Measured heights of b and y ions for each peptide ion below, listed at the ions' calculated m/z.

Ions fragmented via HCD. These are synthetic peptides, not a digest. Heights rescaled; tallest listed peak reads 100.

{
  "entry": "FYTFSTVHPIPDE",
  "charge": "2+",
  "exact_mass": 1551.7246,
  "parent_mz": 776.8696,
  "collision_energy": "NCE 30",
  "Mz": [148.060, 263.087, 311.139, 360.140, 412.187, 473.224, 559.255, 570.277, 571.280, 707.336, 806.404, 907.452, 983.462, 994.484, 1080.515, 1141.552, 1193.599, 1242.600, 1405.663],
  "height": [2, 10, 42, 100, 19, 4, 2, 17, 3, 15, 4, 8, 9, 28, 5, 25, 15, 43, 3],
  "annotation": ["y1", "y2", "b2", "y3", "b3", "y4", "b4", "y5", "y10 2+", "y6", "y7", "y8", "b8", "y9", "b9", "y10", "b10", "y11", "y12"]
}

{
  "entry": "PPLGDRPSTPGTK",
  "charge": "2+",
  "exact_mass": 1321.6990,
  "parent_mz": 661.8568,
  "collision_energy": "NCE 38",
  "Mz": [147.113, 195.113, 248.160, 305.182, 308.197, 402.235, 422.238, 480.245, 503.282, 538.280, 564.804, 588.804, 613.330, 636.346, 687.367, 843.468, 921.479, 1015.517, 1075.553, 1128.601, 1225.654],
  "height": [26, 9, 18, 10, 4, 54, 4, 10, 4, 8, 6, 4, 100, 6, 7, 19, 5, 30, 7, 33, 61],
  "annotation": ["y1", "b2", "y2", "y3", "b3", "y4", "y8 2+", "b5", "y5", "b11 2+", "y11 2+", "b12 2+", "y12 2+", "b6", "y7", "y8", "b9", "y10", "b11", "y11", "y12"]
}

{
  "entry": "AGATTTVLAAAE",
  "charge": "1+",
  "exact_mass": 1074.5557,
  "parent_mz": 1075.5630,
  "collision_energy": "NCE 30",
  "Mz": [219.098, 301.151, 402.198, 503.246, 602.314, 715.398, 786.436, 857.473],
  "height": [38, 69, 33, 56, 100, 85, 100, 54],
  "annotation": ["y2", "b4", "b5", "b6", "b7", "b8", "b9", "b10"]
}

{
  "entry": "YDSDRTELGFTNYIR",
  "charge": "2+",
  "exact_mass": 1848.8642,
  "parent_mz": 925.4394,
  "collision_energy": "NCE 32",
  "Mz": [175.119, 279.098, 288.203, 451.266, 565.309, 637.258, 666.357, 685.365, 742.878, 781.842, 786.394, 813.425, 843.908, 867.348, 870.447, 980.432, 983.531, 1037.453, 1112.573, 1184.522, 1213.621, 1285.570, 1399.612, 1562.676, 1675.760],
  "height": [17, 3, 2, 2, 2, 3, 4, 39, 2, 3, 100, 3, 2, 7, 12, 3, 11, 2, 5, 2, 9, 2, 4, 3, 3],
  "annotation": ["y1", "b2", "y2", "y3", "y4", "b5", "y5", "y11 2+", "y12 2+", "b13 2+", "y13 2+", "y6", "y14 2+", "b7", "y7", "b8", "y8", "b9", "y9", "b10", "y10", "b11", "b12", "b13", "b14"]
}

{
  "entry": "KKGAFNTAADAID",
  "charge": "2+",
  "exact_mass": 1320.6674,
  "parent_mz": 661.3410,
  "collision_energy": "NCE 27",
  "Mz": [134.045, 247.129, 257.197, 318.166, 385.256, 409.730, 445.248, 502.762, 532.324, 538.280, 594.822, 646.367, 747.415, 818.452, 889.489, 1004.516, 1075.553],
  "height": [1, 25, 3, 3, 3, 3, 4, 34, 4, 100, 65, 3, 3, 4, 5, 6, 29],
  "annotation": ["y1", "y2", "b2", "y3", "b4", "b8 2+", "b9 2+", "b10 2+", "b5", "b11 2+", "b12 2+", "b6", "b7", "b8", "b9", "b10", "b11"]
}

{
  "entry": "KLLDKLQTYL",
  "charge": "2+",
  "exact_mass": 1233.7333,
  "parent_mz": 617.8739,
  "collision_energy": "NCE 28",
  "Mz": [132.102, 242.186, 295.165, 355.270, 396.213, 420.271, 470.297, 470.795, 524.271, 552.327, 598.392, 637.356, 711.476, 765.451, 839.535, 880.477, 940.583, 993.562, 1103.646, 1106.646],
  "height": [9, 28, 59, 26, 15, 4, 40, 24, 10, 74, 19, 4, 24, 18, 46, 34, 43, 100, 9, 51],
  "annotation": ["y1", "b2", "y2", "b3", "y3", "b7 2+", "b4", "b8 2+", "y4", "b9 2+", "b5", "y5", "b6", "y6", "b7", "y7", "b8", "y8", "b9", "y9"]
}

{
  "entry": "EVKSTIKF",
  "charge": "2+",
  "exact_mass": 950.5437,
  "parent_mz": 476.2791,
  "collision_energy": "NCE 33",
  "Mz": [166.086, 229.118, 294.181, 357.213, 362.224, 393.740, 407.265, 411.758, 444.245, 508.313, 545.293, 595.345, 658.377, 723.440, 786.472],
  "height": [100, 7, 63, 3, 18, 27, 10, 8, 7, 6, 9, 33, 11, 36, 9],
  "annotation": ["y1", "b2", "y2", "b3", "y6 2+", "b7 2+", "y3", "y7 2+", "b4", "y4", "b5", "y5", "b6", "y6", "b7"]
}

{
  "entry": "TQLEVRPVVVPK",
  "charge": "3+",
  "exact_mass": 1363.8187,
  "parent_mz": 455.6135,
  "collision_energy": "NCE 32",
  "Mz": [147.113, 230.114, 244.166, 343.198, 343.234, 397.766, 447.300, 462.269, 511.821, 568.364, 632.393, 638.424, 923.531, 1022.599],
  "height": [13, 32, 100, 2, 5, 3, 13, 1, 11, 27, 3, 3, 1, 5],
  "annotation": ["y1", "b2", "y2", "b3", "y3", "y7 2+", "y8 2+", "b8 2+", "y9 2+", "y10 2+", "y11 2+", "y6", "b8", "b9"]
}

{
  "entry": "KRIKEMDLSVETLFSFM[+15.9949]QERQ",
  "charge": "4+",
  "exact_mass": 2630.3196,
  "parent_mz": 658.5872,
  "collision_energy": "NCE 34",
  "Mz": [147.076, 303.178, 354.161, 427.695, 432.220, 451.250, 477.594, 507.792, 544.745, 551.308, 560.279, 593.322, 600.842, 642.345, 665.363, 707.314, 715.887, 772.429, 845.963, 854.383, 889.479, 901.492, 923.438, 941.415, 1014.576, 1088.483, 1101.609],
  "height": [100, 31, 12, 11, 26, 7, 6, 17, 7, 34, 61, 8, 43, 8, 57, 43, 84, 61, 10, 29, 11, 14, 6, 41, 8, 16, 8],
  "annotation": ["y1", "y2", "y5 2+", "y6 2+", "y3", "b7 2+", "b12 3+", "b8 2+", "y8 2+", "b9 2+", "y4", "b15 3+", "b10 2+", "b16 3+", "b11 2+", "y5", "b12 2+", "b13 2+", "b14 2+", "y6", "b15 2+", "b7", "y15 2+", "y7", "b8", "y8", "b9"]
}

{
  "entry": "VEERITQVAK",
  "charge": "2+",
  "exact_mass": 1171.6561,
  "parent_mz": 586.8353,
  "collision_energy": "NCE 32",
  "Mz": [147.113, 218.150, 229.118, 317.218, 408.259, 428.730, 445.277, 472.780, 478.264, 514.262, 537.301, 627.346, 728.394, 856.452, 944.552, 955.521, 1026.558, 1073.595],
  "height": [46, 60, 11, 15, 7, 26, 5, 39, 10, 7, 4, 6, 15, 100, 9, 60, 59, 6],
  "annotation": ["y1", "y2", "b2", "y3", "y7 2+", "b7 2+", "y4", "y8 2+", "b8 2+", "b4", "y9 2+", "b5", "b6", "b7", "y8", "b8", "b9", "y9"]
}